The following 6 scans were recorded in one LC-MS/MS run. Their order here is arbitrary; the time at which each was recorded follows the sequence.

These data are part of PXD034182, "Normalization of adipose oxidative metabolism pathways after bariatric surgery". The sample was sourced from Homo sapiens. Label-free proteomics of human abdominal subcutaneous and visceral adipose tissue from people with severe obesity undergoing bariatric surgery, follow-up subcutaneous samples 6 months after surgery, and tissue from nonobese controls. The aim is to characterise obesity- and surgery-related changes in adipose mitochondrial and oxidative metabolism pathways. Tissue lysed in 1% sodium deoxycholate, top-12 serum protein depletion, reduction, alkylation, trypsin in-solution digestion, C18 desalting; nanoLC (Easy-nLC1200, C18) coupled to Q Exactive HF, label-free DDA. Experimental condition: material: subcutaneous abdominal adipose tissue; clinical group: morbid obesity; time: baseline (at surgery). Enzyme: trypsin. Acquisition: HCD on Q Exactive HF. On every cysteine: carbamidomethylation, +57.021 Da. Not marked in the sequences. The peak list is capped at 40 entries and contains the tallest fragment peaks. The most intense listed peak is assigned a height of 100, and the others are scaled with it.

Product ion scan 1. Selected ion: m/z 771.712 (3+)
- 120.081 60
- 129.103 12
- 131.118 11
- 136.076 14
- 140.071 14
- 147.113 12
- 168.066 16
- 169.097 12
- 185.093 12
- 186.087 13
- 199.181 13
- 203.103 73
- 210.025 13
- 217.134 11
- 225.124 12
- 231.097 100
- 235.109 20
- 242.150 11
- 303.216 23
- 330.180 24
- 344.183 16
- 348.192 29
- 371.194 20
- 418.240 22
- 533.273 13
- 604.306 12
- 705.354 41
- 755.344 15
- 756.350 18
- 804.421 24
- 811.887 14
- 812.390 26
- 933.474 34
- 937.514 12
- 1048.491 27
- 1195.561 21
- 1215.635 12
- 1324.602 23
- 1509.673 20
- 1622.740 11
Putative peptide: TEISFILGQEFDEVTADDRK [very strong, 99%]
Ion assignments:
- 120.081 60 (imm. F)
- 129.103 12 (y1-H2O)
- 131.118 11 (none)
- 136.076 14 (none)
- 140.071 14 (none)
- 147.113 12 (y1)
- 168.066 16 (none)
- 169.097 12 (none)
- 185.093 12 (none)
- 186.087 13 (GQ internal)
- 199.181 13 (none)
- 203.103 73 (a2)
- 210.025 13 (none)
- 217.134 11 (none)
- 225.124 12 (none)
- 231.097 100 (b2)
- 235.109 20 (SF internal)
- 242.150 11 (none)
- 303.216 23 (y2)
- 330.180 24 (ISF-H2O internal)
- 344.183 16 (b3)
- 348.192 29 (ISF internal)
- 371.194 20 (none)
- 418.240 22 (y3)
- 533.273 13 (y4)
- 604.306 12 (y5)
- 705.354 41 (y6)
- 755.344 15 (y13++)
- 756.350 18 (none)
- 804.421 24 (y7)
- 811.887 14 (y14++)
- 812.390 26 (y14++ isotope)
- 933.474 34 (none)
- 937.514 12 (none)
- 1048.491 27 (y9)
- 1195.561 21 (y10)
- 1215.635 12 (none)
- 1324.602 23 (y11)
- 1509.673 20 (y13)
- 1622.740 11 (none)
Elution time: 88.5 minutes

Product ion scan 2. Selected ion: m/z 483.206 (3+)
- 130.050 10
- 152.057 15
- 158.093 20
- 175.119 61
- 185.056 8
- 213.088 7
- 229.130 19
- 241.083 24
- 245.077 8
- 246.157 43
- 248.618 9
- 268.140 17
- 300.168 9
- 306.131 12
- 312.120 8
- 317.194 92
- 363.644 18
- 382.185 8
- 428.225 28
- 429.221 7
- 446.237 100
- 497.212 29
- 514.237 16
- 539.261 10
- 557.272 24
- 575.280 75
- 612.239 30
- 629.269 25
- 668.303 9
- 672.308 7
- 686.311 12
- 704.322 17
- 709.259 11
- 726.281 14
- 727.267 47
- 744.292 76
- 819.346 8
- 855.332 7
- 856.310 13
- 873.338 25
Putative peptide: QRNDDDEEEAAR [very strong, 99%]
Ion assignments:
- 130.050 10 (none)
- 152.057 15 (none)
- 158.093 20 (y1-NH3)
- 175.119 61 (y1)
- 185.056 8 (none)
- 213.088 7 (none)
- 229.130 19 (y2-NH3)
- 241.083 24 (none)
- 245.077 8 (DE internal)
- 246.157 43 (y2)
- 248.618 9 (b4-H2O++)
- 268.140 17 (b2-NH3)
- 300.168 9 (y3-NH3)
- 306.131 12 (b5-H2O++)
- 312.120 8 (none)
- 317.194 92 (y3)
- 363.644 18 (b6-H2O++)
- 382.185 8 (b3-NH3)
- 428.225 28 (y4-H2O)
- 429.221 7 (none)
- 446.237 100 (y4)
- 497.212 29 (b4-NH3)
- 514.237 16 (b4)
- 539.261 10 (none)
- 557.272 24 (y5-H2O)
- 575.280 75 (y5)
- 612.239 30 (b5-NH3)
- 629.269 25 (b5)
- 668.303 9 (none)
- 672.308 7 (none)
- 686.311 12 (y6-H2O)
- 704.322 17 (y6)
- 709.259 11 (none)
- 726.281 14 (b6-H2O)
- 727.267 47 (b6-NH3)
- 744.292 76 (b6)
- 819.346 8 (y7)
- 855.332 7 (b7-H2O)
- 856.310 13 (b7-NH3)
- 873.338 25 (b7)
Elution time: 8.3 minutes

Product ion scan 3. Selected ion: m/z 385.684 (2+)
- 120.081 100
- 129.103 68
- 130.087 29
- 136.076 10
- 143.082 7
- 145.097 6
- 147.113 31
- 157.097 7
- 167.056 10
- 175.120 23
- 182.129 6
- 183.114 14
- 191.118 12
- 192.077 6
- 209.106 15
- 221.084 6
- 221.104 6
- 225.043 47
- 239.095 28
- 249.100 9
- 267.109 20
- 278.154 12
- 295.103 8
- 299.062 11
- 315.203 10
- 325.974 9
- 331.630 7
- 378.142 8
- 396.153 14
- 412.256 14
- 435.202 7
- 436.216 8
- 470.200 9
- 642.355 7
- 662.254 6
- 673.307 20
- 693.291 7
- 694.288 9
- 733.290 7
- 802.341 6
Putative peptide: PSGNHMK [strong, 95%]
Ion assignments:
- 120.081 100 (none)
- 129.103 68 (y1-H2O)
- 130.087 29 (y1-NH3)
- 136.076 10 (none)
- 143.082 7 (none)
- 145.097 6 (none)
- 147.113 31 (y1)
- 157.097 7 (a2)
- 167.056 10 (none)
- 175.120 23 (none)
- 182.129 6 (none)
- 183.114 14 (none)
- 191.118 12 (none)
- 192.077 6 (none)
- 209.106 15 (none)
- 221.084 6 (none)
- 221.104 6 (none)
- 225.043 47 (none)
- 239.095 28 (none)
- 249.100 9 (none)
- 267.109 20 (none)
- 278.154 12 (y2)
- 295.103 8 (none)
- 299.062 11 (none)
- 315.203 10 (none)
- 325.974 9 (none)
- 331.630 7 (none)
- 378.142 8 (none)
- 396.153 14 (none)
- 412.256 14 (none)
- 435.202 7 (none)
- 436.216 8 (none)
- 470.200 9 (none)
- 642.355 7 (none)
- 662.254 6 (none)
- 673.307 20 (y6)
- 693.291 7 (none)
- 694.288 9 (none)
- 733.290 7 (none)
- 802.341 6 (none)
Elution time: 10.0 minutes

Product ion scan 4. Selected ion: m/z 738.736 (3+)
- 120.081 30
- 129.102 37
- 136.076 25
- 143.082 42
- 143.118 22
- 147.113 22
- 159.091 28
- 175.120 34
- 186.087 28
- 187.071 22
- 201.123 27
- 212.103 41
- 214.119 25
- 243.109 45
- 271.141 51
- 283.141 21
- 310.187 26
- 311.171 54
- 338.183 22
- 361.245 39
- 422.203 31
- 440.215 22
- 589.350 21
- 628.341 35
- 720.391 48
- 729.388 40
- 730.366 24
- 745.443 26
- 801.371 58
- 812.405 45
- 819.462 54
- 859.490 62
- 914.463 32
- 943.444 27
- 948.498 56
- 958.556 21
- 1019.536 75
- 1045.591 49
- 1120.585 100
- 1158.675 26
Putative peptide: (carb)-VAGMAKPNMIISVNGDVITIK [strong, 90%]
Ion assignments:
- 120.081 30 (none)
- 129.102 37 (y1-H2O)
- 136.076 25 (none)
- 143.082 42 (b1)
- 143.118 22 (none)
- 147.113 22 (y1)
- 159.091 28 (none)
- 175.120 34 (none)
- 186.087 28 (none)
- 187.071 22 (none)
- 201.123 27 (none)
- 212.103 41 (none)
- 214.119 25 (b2)
- 243.109 45 (none)
- 271.141 51 (b3)
- 283.141 21 (none)
- 310.187 26 (none)
- 311.171 54 (none)
- 338.183 22 (none)
- 361.245 39 (y3)
- 422.203 31 (none)
- 440.215 22 (none)
- 589.350 21 (none)
- 628.341 35 (none)
- 720.391 48 (none)
- 729.388 40 (none)
- 730.366 24 (none)
- 745.443 26 (y7)
- 801.371 58 (none)
- 812.405 45 (b8)
- 819.462 54 (none)
- 859.490 62 (y8)
- 914.463 32 (none)
- 943.444 27 (b9)
- 948.498 56 (none)
- 958.556 21 (y9)
- 1019.536 75 (none)
- 1045.591 49 (y10)
- 1120.585 100 (none)
- 1158.675 26 (y11)
Elution time: 82.7 minutes

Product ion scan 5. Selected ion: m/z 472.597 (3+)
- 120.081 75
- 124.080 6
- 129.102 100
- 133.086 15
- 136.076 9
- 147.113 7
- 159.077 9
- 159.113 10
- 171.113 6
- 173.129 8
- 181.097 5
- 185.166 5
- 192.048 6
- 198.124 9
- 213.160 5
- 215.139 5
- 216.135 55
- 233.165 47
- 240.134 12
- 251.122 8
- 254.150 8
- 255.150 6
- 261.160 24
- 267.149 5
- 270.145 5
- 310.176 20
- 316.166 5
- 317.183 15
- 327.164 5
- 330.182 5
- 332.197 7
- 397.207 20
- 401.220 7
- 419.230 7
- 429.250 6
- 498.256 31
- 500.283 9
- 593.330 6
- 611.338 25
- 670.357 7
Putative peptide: FLASVSTVLTSKY [very strong, 99%]
Ion assignments:
- 120.081 75 (imm. F)
- 124.080 6 (none)
- 129.102 100 (none)
- 133.086 15 (none)
- 136.076 9 (imm. Y)
- 147.113 7 (none)
- 159.077 9 (AS internal)
- 159.113 10 (none)
- 171.113 6 (none)
- 173.129 8 (none)
- 181.097 5 (none)
- 185.166 5 (VL-CO internal)
- 192.048 6 (none)
- 198.124 9 (SK-H2O internal)
- 213.160 5 (VL internal)
- 215.139 5 (LT internal)
- 216.135 55 (SK internal)
- 233.165 47 (a2)
- 240.134 12 (none)
- 251.122 8 (none)
- 254.150 8 (none)
- 255.150 6 (none)
- 261.160 24 (b2)
- 267.149 5 (none)
- 270.145 5 (none)
- 310.176 20 (y2)
- 316.166 5 (none)
- 317.183 15 (TSK internal)
- 327.164 5 (none)
- 330.182 5 (none)
- 332.197 7 (b3)
- 397.207 20 (y3)
- 401.220 7 (b4-H2O)
- 419.230 7 (b4)
- 429.250 6 (none)
- 498.256 31 (y4)
- 500.283 9 (b5-H2O)
- 593.330 6 (y5-H2O)
- 611.338 25 (y5)
- 670.357 7 (none)
Elution time: 75.0 minutes

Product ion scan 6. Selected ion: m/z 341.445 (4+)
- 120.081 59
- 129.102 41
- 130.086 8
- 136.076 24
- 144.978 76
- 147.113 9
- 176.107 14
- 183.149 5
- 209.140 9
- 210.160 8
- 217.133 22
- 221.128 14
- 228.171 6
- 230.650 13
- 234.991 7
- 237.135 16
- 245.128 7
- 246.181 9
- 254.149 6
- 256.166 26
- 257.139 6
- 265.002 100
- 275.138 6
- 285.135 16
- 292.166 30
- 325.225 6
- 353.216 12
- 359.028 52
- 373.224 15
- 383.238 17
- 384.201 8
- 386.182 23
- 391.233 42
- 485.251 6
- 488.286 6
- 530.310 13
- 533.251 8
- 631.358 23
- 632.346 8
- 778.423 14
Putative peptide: YKVPPFTFHVK [very strong, 99%]
Ion assignments:
- 120.081 59 (imm. F)
- 129.102 41 (y1-H2O)
- 130.086 8 (y1-NH3)
- 136.076 24 (imm. Y)
- 144.978 76 (none)
- 147.113 9 (y1)
- 176.107 14 (none)
- 183.149 5 (none)
- 209.140 9 (none)
- 210.160 8 (none)
- 217.133 22 (none)
- 221.128 14 (none)
- 228.171 6 (y2-H2O)
- 230.650 13 (none)
- 234.991 7 (none)
- 237.135 16 (none)
- 245.128 7 (none)
- 246.181 9 (y2)
- 254.149 6 (none)
- 256.166 26 (none)
- 257.139 6 (none)
- 265.002 100 (none)
- 275.138 6 (b2-NH3)
- 285.135 16 (none)
- 292.166 30 (b2)
- 325.225 6 (KVP internal)
- 353.216 12 (none)
- 359.028 52 (none)
- 373.224 15 (b3-H2O)
- 383.238 17 (y3)
- 384.201 8 (FHV internal)
- 386.182 23 (TFH internal)
- 391.233 42 (b3)
- 485.251 6 (TFHV internal)
- 488.286 6 (b4)
- 530.310 13 (y4)
- 533.251 8 (FTFH internal)
- 631.358 23 (y5)
- 632.346 8 (none)
- 778.423 14 (y6)
Elution time: 53.7 minutes